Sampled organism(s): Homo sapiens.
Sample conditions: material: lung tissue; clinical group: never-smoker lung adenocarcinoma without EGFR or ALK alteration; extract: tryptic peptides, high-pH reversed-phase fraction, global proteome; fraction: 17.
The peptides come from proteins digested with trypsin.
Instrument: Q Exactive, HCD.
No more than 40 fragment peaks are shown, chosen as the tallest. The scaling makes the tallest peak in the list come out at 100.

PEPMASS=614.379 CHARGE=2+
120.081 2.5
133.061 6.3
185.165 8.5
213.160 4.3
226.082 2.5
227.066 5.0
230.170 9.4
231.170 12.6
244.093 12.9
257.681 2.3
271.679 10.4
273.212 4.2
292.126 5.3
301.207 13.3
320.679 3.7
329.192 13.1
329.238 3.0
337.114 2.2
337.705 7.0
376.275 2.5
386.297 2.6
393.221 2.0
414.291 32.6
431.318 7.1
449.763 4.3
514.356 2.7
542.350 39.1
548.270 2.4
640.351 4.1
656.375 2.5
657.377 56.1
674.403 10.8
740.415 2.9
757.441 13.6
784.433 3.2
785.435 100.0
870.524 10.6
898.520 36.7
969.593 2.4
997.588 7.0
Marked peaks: y2 +LV 231.170, b1 +[+229.1629]-A 301.207, b2 +L 414.291, b3 +Q 542.350, b4 +D 657.377, b5 +Q 785.435, b6 +L 898.520, b7 +V 997.588, y2-H2O 213.160, b4-NH3 640.351, a1 273.212, a2 386.297, a3 514.356, a5 757.441, a6 870.524, a7 969.593, QD internal 244.093, whole tag 230.170
Candidate sequences:
  [+229.1629]-ALQDQLVLV, probability 0.99
Modifications: a TMT 6/10/11-plex tag on the N-terminus | Theoretical neutral mass: 1226.7437 Da | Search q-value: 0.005 | Organism: Homo sapiens | Precursor neutral mass: 1226.743 Da | Order not fixed by the main ion series: L8-V9